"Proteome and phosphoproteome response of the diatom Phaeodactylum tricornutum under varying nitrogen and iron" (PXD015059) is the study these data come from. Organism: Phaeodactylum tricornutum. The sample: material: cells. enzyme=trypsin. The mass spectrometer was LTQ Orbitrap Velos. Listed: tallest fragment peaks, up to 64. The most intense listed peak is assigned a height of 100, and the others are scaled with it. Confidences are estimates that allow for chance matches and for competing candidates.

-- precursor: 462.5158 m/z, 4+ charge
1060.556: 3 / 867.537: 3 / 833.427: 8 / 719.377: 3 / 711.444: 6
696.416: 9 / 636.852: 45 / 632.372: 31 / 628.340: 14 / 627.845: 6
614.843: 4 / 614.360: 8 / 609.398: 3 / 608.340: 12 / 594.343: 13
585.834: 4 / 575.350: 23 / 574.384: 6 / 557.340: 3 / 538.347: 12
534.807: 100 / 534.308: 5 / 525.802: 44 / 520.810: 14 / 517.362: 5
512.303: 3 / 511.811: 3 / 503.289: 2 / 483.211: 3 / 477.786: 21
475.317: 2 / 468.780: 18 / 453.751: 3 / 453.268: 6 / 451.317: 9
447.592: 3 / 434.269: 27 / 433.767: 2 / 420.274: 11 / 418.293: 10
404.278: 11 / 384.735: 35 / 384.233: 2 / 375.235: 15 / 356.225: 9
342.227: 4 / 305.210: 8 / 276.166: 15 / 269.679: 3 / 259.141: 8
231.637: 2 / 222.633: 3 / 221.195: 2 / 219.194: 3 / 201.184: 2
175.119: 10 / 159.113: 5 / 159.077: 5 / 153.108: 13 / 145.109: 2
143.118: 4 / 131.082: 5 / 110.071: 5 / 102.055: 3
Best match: (itraq8)-VLGHGVSNFGLSVTR
Match confidence: 99%
Error: -1.5 ppm; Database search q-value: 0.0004; Taxon: Phaeodactylum tricornutum; Neutral mass: 1846.034 Da; Residues whose order the peaks leave open: none
Assigned peaks:
110.07: H immonium
175.12: y1
222.63: y4-H2O++
231.64: y4++
259.14: y2-NH3
276.17: y2
305.21: whole tag
356.23: b4++
375.24: y3
384.74: b5++
404.28: b1
434.27: b6++
468.78: b7-H2O++
477.79: b7++
517.36: b2
525.80: b8-H2O++
534.81: b8++
557.34: y5-H2O
574.38: b3
575.35: y5
608.34: b9++
614.36: y6-H2O
627.85: b10-H2O++
628.34: b10-NH3++
632.37: y6
636.85: b10++
711.44: b4
867.54: b6